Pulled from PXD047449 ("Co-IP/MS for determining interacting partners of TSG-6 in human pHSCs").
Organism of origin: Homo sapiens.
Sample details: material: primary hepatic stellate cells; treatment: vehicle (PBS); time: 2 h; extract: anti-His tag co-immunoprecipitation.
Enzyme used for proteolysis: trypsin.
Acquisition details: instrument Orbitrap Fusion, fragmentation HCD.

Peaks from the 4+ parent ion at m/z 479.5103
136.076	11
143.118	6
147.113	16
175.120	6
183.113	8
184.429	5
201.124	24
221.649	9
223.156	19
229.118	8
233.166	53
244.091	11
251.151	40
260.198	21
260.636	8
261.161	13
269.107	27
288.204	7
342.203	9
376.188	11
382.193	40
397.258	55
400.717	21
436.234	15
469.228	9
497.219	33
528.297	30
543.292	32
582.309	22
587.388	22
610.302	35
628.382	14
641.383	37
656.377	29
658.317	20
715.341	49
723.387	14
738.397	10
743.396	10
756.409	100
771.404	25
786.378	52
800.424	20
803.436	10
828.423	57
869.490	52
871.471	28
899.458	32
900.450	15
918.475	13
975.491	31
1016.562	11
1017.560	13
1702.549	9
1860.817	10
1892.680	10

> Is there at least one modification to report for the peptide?
No, nothing to report.

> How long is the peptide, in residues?
Residue count: 17.

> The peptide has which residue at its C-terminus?
Lysine [K].

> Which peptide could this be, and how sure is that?
AGDLRDTGIFLDLMHLK
Certainty: very strong

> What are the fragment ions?
147.113 is y(1), 201.124 is internal DL-CO, 223.156 is internal HL-CO, 229.118 is internal DL, 233.166 is internal IF-CO, 244.091 is b(3), 251.151 is internal HL, 260.198 is y(2), 261.161 is internal IF, 269.107 is internal MH, 342.203 is internal LDL, 376.188 is internal FLD, 382.193 is internal LMH, 397.258 is y(3), 497.219 is internal DLMH, 528.297 is y(4), 610.302 is b(6)-H2O, 641.383 is y(5), 738.397 is y(6)-H2O, 756.409 is y(6), 771.404 is y(13)-NH3 2+, 786.378 is b(8), 828.423 is b(15) 2+, 869.490 is y(7), 871.471 is a(9), 899.458 is b(9), 1016.562 is y(8), 1017.560 is y(8) isotope

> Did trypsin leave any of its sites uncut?
1: after R5.